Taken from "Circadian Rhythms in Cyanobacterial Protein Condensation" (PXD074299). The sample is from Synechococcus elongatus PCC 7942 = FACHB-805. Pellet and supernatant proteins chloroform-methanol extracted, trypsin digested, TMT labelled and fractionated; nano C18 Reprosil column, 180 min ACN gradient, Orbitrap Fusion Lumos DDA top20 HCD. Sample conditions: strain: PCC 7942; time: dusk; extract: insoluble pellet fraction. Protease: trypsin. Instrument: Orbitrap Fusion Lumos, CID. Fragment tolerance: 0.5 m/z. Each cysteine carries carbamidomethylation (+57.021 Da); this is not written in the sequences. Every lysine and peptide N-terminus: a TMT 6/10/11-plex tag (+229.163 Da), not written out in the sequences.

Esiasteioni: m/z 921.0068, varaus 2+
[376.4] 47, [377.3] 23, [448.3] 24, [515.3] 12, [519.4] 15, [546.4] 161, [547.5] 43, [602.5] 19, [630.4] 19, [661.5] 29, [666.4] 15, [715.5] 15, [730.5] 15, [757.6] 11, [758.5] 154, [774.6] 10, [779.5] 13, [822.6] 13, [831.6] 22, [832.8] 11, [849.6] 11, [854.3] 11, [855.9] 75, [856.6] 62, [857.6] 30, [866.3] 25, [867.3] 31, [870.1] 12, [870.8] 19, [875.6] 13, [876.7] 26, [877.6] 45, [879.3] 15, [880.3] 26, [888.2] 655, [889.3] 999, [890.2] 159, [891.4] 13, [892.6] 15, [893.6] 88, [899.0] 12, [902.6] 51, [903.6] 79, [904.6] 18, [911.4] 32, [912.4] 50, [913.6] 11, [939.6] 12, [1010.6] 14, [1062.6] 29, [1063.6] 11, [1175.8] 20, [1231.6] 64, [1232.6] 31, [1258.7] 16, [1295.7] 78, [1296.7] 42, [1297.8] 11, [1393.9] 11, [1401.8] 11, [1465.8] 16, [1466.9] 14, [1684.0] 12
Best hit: FAAM(+15.99)LCAGIDGIK 90%
Modified residues: oxidation on M4
Chemical formula: C76[13C]8H139N17[15N]2O22S2
Calculated monoisotopic mass: 1839.9993 Da
Precursor error: -0.1 ppm
Explained intensity: 17%
Cleavages seen: 9 of 12
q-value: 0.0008
Measured neutral mass: 1839.999 Da
Termini: one end was not made by the enzyme
Order not fixed by the main ion series: A3-L5, G11-I12
Peak labels: y1 (376.4) | b1 (377.3) | b2 (448.3) | y3 (546.4) | y3 M+1 (547.5) | y4 (661.5) | y5 (774.6) | y6 (831.6) | y6 M+1 (832.8) | y7 (902.6) | b6 (939.6) | y8 (1062.6) | y8 M+1 (1063.6) | b10 (1295.7) | b10 M+1 (1296.7) | b12 (1465.8) | b12 M+1 (1466.9)